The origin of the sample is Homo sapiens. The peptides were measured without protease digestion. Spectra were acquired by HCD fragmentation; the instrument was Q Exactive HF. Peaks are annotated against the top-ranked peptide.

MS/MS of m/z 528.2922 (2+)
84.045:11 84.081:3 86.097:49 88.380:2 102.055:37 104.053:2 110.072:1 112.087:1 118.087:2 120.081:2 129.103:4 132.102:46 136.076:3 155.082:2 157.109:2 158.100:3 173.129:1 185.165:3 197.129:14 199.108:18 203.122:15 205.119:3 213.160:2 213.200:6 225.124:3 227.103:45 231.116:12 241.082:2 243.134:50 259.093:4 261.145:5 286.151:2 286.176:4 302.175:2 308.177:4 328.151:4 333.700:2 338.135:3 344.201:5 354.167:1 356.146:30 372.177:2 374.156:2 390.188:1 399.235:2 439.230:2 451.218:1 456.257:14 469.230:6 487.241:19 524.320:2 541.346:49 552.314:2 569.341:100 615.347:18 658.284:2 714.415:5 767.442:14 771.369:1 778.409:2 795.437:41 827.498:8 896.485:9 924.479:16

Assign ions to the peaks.
84.045 (imm(E-H2O)), 86.097 (imm(L/I)), 102.055 (imm(E)), 112.087 (imm(R-NH3)), 132.102 (y1+), 199.108 (internal-PE-CO), 227.103 (internal-PE), 241.082 (internal-EE-H2O), 243.134 (y2-H2O+), 259.093 (internal-EE), 261.145 (y2+), 286.151 (b2+), 333.700 (b6++), 338.135 (internal-PEE-H2O), 356.146 (internal-PEE), 372.177 (y3-H2O+), 390.188 (y3+), 399.235 (b3+), 439.230 (b4-NH3+), 456.257 (b4+), 469.230 (y4-H2O+), 487.241 (y4+), 541.346 (a5+), 552.314 (b5-NH3+), 569.341 (b5+), 767.442 (a7+), 778.409 (b7-NH3+), 795.437 (b7+), 896.485 (a8+), 924.479 (b8+)

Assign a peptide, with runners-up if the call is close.
1. RELGLPEEL, probability 99%